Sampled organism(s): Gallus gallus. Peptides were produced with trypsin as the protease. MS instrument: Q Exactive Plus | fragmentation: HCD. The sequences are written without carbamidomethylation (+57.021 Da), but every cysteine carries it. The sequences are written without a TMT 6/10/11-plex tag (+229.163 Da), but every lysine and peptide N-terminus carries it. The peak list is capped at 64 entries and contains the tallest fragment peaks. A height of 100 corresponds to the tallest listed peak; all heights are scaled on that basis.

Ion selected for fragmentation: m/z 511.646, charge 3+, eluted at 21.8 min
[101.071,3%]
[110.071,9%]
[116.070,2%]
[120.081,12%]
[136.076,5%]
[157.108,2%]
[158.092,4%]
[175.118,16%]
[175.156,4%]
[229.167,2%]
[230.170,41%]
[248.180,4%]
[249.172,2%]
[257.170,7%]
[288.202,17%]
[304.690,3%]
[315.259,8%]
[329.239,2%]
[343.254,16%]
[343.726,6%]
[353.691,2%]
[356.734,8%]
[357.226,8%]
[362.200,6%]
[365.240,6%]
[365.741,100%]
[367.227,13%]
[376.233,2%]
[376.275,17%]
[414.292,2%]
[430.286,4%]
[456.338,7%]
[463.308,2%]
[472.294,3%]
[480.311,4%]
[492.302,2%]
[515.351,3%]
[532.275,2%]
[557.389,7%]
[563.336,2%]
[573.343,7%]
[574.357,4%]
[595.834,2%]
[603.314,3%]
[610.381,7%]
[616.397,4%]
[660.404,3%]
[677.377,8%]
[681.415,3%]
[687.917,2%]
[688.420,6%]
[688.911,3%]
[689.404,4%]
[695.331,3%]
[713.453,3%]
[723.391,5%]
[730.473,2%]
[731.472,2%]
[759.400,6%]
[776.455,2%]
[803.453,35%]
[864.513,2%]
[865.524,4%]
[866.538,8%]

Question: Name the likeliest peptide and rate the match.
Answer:
1. LLTMDPTKR	98%

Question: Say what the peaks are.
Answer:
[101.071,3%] ?
[110.071,9%] ?
[116.070,2%] ?
[120.081,12%] ?
[136.076,5%] ?
[157.108,2%] y1-H2O
[158.092,4%] y1-NH3
[175.118,16%] y1
[175.156,4%] ?
[229.167,2%] ?
[230.170,41%] intact tag
[248.180,4%] ?
[249.172,2%] ?
[257.170,7%] ?
[288.202,17%] ?
[304.690,3%] ?
[315.259,8%] a1
[329.239,2%] ?
[343.254,16%] b1
[343.726,6%] ?
[353.691,2%] ?
[356.734,8%] y4-H2O(2+)
[357.226,8%] y4-NH3(2+)
[362.200,6%] ?
[365.240,6%] ?
[365.741,100%] y4(2+)
[367.227,13%] ?
[376.233,2%] ?
[376.275,17%] ?
[414.292,2%] ?
[430.286,4%] ?
[456.338,7%] b2
[463.308,2%] ?
[472.294,3%] ?
[480.311,4%] ?
[492.302,2%] ?
[515.351,3%] y2-NH3
[532.275,2%] ?
[557.389,7%] b3
[563.336,2%] ?
[573.343,7%] ?
[574.357,4%] ?
[595.834,2%] ?
[603.314,3%] ?
[610.381,7%] ?
[616.397,4%] y3-NH3
[660.404,3%] ?
[677.377,8%] ?
[681.415,3%] ?
[687.917,2%] ?
[688.420,6%] b4
[688.911,3%] ?
[689.404,4%] ?
[695.331,3%] ?
[713.453,3%] y4-NH3
[723.391,5%] ?
[730.473,2%] y4
[731.472,2%] ?
[759.400,6%] ?
[776.455,2%] ?
[803.453,35%] b5
[864.513,2%] ?
[865.524,4%] ?
[866.538,8%] ?

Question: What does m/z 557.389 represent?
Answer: What appears at m/z 557.389 is b3, namely the first 3 residues (LLT), charge 1+.

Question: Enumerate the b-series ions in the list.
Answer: b1, b2, b3, b4 and b5.

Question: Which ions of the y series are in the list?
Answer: y1 and y4.